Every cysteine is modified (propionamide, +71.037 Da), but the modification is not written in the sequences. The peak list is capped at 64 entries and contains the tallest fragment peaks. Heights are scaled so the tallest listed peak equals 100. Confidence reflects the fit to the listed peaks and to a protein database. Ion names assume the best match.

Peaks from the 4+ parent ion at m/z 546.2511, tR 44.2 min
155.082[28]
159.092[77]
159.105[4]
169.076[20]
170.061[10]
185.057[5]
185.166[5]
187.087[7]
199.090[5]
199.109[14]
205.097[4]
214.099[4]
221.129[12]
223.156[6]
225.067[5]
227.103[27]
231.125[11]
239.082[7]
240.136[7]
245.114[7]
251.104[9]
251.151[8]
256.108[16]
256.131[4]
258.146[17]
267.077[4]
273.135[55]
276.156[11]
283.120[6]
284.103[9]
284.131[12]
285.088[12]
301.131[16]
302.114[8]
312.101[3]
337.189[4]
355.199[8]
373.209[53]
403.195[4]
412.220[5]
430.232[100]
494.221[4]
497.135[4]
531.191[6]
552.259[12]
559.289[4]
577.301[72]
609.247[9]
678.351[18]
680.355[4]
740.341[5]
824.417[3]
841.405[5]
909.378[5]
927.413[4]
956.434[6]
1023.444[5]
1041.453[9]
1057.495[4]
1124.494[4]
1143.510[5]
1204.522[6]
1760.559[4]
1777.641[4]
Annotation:
430.232 → y4
159.092 → W immonium
577.301 → y5
273.135 → a2
373.209 → y3
155.082 → internal-GP
227.103 → internal-PE
678.351 → y6
258.146 → y2-H2O
301.131 → b2
199.109 → internal-PE-CO
552.259 → internal-HLWD
276.156 → y2
284.103 → b2-NH3
355.199 → y3-H2O
302.114 → internal-WD
251.151 → internal-HL
956.434 → y8
223.156 → internal-HL-CO
283.120 → b2-H2O
531.191 → b4
909.378 → b7-H2O
841.405 → y7
1023.444 → b8-NH3
412.220 → y4-H2O
559.289 → y5-H2O
205.097 → internal-FG
Suggested sequence: NWDDMKHLWDYTFGPEK (prob. 99%)
Molecular formula: C101H136N24O29S | Theoretical neutral mass: 2180.9626 Da | Precursor error: +5.8 ppm | Share of listed intensity explained: 70% | Bonds covered: 9 of 16 | Source protein: Actin-related protein 2 (ACTR2, P61160) | Position in protein: 81-97

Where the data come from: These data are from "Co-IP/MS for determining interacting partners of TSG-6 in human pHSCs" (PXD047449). The origin of the sample is Homo sapiens. Conditions of this sample: material: primary hepatic stellate cells; treatment: vehicle (PBS); time: 2 h; extract: anti-His tag co-immunoprecipitation. The peptides result from digestion with trypsin. The instrument was Orbitrap Fusion, and the fragmentation method was HCD.